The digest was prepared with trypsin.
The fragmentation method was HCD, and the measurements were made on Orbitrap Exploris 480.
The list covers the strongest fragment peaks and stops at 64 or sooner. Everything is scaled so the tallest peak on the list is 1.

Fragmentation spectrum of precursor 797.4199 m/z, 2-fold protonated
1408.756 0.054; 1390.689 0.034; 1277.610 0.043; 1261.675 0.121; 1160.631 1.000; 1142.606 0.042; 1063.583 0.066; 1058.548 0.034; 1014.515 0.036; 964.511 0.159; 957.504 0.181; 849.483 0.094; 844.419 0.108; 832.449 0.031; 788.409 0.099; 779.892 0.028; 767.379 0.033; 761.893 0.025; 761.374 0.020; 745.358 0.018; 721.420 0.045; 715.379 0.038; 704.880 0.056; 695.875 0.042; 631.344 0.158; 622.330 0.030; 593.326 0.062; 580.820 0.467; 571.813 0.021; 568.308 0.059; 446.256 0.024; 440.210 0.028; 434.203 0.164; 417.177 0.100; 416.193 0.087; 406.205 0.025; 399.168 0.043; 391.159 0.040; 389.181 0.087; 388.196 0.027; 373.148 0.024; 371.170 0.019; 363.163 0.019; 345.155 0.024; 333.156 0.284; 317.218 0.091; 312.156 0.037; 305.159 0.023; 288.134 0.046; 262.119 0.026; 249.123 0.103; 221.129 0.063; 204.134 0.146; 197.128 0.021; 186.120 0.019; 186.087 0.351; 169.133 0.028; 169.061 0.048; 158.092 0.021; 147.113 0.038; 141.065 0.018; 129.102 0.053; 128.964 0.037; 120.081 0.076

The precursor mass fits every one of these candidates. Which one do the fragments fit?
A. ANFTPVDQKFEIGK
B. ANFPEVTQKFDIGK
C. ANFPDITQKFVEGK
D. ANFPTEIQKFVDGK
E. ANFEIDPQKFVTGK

A. The counts of b and y ions that match are 22 for A, 12 for B, 10 for C, 11 for D and 10 for E.

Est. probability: 0.99
Fragment annotation:
147.113: y1
204.134: y2
317.218: y3
446.256: y4
593.326: y5
721.420: y6
849.483: y7
964.511: y8
1063.583: y9
1160.631: y10
580.820: y10 2+
1261.675: y11
631.344: y11 2+
1408.756: y12
704.880: y12 2+
761.893: y13 2+
186.087: b2
333.156: b3
434.203: b4
745.358: b7
1277.610: b11
1390.689: b12
129.102: y1-H2O
832.449: y7-NH3
1142.606: y10-H2O
571.813: y10-H2O 2+
622.330: y11-H2O 2+
695.875: y12-H2O 2+
169.061: b2-NH3
416.193: b4-H2O
417.177: b4-NH3
158.092: a2
305.159: a3
788.409: precursor-H2O 2+
169.133: int. PV-CO
197.128: int. PV
221.129: int. FT-CO
249.123: int. FT
262.119: int. NF
312.156: int. PVD
568.308: int. PVDQK
715.379: int. PVDQKF
120.081: immonium F